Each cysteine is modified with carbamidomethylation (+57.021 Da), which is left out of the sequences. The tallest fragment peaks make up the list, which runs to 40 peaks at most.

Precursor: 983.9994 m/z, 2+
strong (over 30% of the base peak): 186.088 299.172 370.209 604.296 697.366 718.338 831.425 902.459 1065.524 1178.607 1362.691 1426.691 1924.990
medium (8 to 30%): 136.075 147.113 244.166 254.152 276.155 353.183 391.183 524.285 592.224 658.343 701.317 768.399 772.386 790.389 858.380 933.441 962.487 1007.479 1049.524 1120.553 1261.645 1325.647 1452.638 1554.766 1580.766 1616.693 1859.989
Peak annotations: no ion series assigned
Plausible peptides: no reliable match

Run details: organism=Enterobacter cloacae. Protease used: trypsin. Tandem mass spectra were obtained on Q Exactive Plus. These are deconvoluted peaks, so an ion of higher charge, the precursor included, can appear at its 1+ m/z.